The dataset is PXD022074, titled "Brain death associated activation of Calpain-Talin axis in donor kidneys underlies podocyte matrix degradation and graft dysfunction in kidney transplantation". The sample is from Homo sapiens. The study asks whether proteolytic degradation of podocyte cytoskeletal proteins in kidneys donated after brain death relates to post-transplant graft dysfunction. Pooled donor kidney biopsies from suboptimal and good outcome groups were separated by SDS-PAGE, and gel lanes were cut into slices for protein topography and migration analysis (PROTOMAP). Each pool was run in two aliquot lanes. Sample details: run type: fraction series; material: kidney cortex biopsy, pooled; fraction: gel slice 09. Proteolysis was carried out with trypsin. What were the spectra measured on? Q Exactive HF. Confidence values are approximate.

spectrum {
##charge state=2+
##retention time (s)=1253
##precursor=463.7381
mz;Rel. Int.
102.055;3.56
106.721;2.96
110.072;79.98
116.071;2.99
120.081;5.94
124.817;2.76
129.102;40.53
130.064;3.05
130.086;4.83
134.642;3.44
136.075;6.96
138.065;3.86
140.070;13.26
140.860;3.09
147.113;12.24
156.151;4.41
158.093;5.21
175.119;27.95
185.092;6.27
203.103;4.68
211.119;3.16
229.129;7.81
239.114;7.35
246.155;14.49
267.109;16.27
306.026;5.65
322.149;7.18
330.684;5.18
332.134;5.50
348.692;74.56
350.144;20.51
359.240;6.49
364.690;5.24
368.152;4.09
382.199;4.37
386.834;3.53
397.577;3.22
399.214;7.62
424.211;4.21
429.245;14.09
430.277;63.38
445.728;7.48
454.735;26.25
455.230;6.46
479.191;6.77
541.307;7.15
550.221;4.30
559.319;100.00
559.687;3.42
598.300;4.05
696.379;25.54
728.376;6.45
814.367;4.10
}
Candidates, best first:
- ETHEALAR, probability 0.99
Theoretical neutral mass: 925.4617 Da; Backbone bonds with an ion: 7 of 7; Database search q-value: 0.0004; Protein match: Mitotic spindle assembly checkpoint protein MAD1 (MAD1L1, Q9Y6D9); Location: 388-395; Neutral mass: 925.462 Da
Annotated peaks: {"y1": 175.119, "y2": 246.155, "y3": 359.240, "y4": 430.277, "y5": 559.319, "y6": 696.379, "y6^2": 348.692, "y7^2": 399.214, "b3": 368.152, "y1-NH3": 158.093, "y2-NH3": 229.129, "y5-H2O": 541.307, "b3-H2O": 350.144, "b4-H2O": 479.191, "b5-H2O": 550.221, "a1": 102.055, "a2": 203.103, "precursor-H2O^2": 454.735, "precursor-NH3^2": 455.230, "int. TH-CO": 211.119, "int. TH": 239.114, "int. HE": 267.109, "imm H": 110.072}